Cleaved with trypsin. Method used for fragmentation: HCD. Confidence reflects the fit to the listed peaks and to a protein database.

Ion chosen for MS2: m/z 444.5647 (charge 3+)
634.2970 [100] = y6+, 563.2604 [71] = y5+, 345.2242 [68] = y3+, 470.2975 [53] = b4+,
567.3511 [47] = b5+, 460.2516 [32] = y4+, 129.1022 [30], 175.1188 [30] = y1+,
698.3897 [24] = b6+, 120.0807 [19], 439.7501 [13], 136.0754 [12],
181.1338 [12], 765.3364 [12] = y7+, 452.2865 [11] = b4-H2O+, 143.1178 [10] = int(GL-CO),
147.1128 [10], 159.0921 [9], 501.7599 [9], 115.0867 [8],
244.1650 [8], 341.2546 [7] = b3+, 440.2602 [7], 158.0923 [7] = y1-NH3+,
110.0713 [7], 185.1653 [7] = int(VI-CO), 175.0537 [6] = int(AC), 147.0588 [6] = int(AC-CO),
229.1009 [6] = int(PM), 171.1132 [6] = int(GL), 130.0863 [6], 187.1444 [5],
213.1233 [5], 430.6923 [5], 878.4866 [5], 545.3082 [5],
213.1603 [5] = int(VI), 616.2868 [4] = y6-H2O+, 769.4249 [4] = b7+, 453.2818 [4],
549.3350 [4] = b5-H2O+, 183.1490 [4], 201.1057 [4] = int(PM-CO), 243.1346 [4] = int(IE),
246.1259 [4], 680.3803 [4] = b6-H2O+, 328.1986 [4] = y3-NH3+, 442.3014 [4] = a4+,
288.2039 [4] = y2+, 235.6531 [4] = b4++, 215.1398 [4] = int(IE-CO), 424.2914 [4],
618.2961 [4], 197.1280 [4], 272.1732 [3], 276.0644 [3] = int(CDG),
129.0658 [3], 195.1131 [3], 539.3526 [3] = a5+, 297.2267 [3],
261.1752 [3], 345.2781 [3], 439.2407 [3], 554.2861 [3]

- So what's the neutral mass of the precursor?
  M = (m/z − 1.00728) × 3 = 1330.672 Da.

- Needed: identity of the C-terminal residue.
  R = arginine.

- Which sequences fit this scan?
  1) KVIEPMACDGLR	0.99

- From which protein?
  Plasma membrane calcium-transporting ATPase 2 (ATP2B2, Q01814, Homo sapiens), residues 659 to 670 (shared; other genes: 1).